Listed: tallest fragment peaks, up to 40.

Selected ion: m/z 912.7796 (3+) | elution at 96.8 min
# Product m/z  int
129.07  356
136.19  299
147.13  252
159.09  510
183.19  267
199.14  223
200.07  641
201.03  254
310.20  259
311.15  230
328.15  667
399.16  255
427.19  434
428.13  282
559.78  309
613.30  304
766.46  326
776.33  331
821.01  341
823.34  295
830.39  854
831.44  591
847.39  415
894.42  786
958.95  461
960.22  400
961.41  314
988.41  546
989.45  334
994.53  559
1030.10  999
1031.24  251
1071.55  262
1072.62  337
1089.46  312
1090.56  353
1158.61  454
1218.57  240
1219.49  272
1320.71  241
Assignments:
y1 +K	147.13
y2 +Y	310.20
y6	830.39
y8 +GT	988.41
y9 +T	1089.46
y10 +E	1218.57
b2 +AQ	200.07
b3 +Q	328.15
b4 +V	427.19
b5 +W	613.30
b6 +Y	776.33
b7 +A	847.39
y1-H2O	129.07
y9-H2O	1071.55
y14-H2O++	823.34
b2-NH3	183.19
b16-H2O++	894.42
a4	399.16
imm(Y)	136.19
imm(W)	159.09
y6 13C	831.44
y8 13C	989.45
Ranking:
1) AQQVWYAIIESQTETGTPYM(+15.99)LYK (prob. 0.99)
Mods: oxidation on M20; Elemental formula: C125H186N28O39S; Monoisotopic mass: 2735.3153 Da; Mass error: +0.6 ppm; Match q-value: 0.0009; Residues whose order the peaks leave open: A1-Q2, I8-T13, G16-T17, P18-L21

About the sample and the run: organism=Xenopus laevis. Sample details: material: egg extract; extract: biotinylated H3.3 N-terminal tail peptide pull-down, streptavidin beads. The enzyme used for digestion was trypsin. Acquisition: HCD on Orbitrap Fusion. Fragment tolerance: 0.5 m/z.